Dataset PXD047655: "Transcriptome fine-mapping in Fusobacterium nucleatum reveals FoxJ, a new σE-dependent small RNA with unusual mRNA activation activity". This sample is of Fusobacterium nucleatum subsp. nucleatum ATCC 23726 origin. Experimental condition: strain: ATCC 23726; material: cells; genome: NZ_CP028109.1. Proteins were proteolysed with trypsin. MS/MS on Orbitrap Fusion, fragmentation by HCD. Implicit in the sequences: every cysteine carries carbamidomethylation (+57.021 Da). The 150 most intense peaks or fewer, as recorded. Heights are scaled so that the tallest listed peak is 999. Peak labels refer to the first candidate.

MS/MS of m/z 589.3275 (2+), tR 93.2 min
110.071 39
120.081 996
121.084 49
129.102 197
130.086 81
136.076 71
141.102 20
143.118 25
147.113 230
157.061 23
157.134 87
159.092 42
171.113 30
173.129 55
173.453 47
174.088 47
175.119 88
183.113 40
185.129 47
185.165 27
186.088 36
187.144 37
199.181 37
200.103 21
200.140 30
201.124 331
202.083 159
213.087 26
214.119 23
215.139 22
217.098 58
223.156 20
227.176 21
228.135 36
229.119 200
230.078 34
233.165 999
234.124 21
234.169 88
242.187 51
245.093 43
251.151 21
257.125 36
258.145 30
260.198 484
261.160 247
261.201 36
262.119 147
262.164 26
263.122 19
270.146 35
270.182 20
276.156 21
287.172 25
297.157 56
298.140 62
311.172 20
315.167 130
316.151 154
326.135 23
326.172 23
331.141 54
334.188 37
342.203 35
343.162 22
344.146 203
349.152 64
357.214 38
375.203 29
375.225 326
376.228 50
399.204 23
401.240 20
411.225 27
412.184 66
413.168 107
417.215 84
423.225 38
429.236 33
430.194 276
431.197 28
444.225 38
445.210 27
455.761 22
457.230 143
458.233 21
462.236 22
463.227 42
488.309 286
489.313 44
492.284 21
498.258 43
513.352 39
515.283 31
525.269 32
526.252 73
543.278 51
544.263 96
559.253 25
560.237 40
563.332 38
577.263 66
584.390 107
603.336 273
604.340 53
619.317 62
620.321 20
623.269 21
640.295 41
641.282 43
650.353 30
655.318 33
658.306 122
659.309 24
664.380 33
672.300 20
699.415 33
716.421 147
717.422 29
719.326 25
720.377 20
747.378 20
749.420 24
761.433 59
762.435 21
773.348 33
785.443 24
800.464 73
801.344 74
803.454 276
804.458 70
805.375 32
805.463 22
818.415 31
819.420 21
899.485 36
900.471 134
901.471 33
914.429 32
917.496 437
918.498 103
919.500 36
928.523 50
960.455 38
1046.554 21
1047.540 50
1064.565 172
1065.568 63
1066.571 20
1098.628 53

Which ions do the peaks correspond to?
147.113 = y1, 260.198 = y2, 375.225 = y3, 488.309 = y4, 603.336 = y5, 716.421 = y6, 803.454 = y7, 917.496 = y8, 1064.565 = y9, 261.160 = b2, 375.203 = b3, 462.236 = b4, 129.102 = y1-H2O, 130.086 = y1-NH3, 242.187 = y2-H2O, 357.214 = y3-H2O, 785.443 = y7-H2O, 899.485 = y8-H2O, 900.471 = y8-NH3, 1046.554 = y9-H2O, 1047.540 = y9-NH3, 444.225 = b4-H2O, 445.210 = b4-NH3, 233.165 = a2, 173.129 = internal-SL-CO, 174.088 = internal-NS-CO, 183.113 = internal-SL-H2O, 201.124 = internal-SL, 202.083 = internal-NS, 229.119 = internal-LD, 234.124 = internal-FN-CO, 262.119 = internal-FN, 297.157 = internal-NSL-H2O, 298.140 = internal-SLD-H2O, 315.167 = internal-NSL, 316.151 = internal-SLD, 331.141 = internal-FNS-H2O, 342.203 = internal-LDI, 344.146 = internal-DID, 349.152 = internal-FNS, 429.236 = internal-SLDI, 430.194 = internal-NSLD, 457.230 = internal-LDID, 120.081 = immonium F, 121.084 = immonium F iso1, 234.169 = a2 iso1, 261.201 = y2 iso1, 262.164 = b2 iso1, 263.122 = internal-FN iso1, 376.228 = y3 iso1, 431.197 = internal-NSLD iso1, 458.233 = internal-LDID iso1, 489.313 = y4 iso1, 604.340 = y5 iso1, 717.422 = y6 iso1, 804.458 = y7 iso1, 805.463 = y7 iso2, 901.471 = y8-NH3 iso1, 918.498 = y8 iso1, 919.500 = y8 iso2, 1065.568 = y9 iso1, 1066.571 = y9 iso2

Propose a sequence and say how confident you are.
IFNSLDIDLK
How sure: confident
Apparently also in the isolation window: ANAVAQYLIAQGVSSNR, charge 3, m/z 587.98; its peaks: 175.119 = y1, 186.088 = b2, 257.125 = b3, 463.227 = y4, 619.317 = y6, 747.378 = y7, 818.415 = y8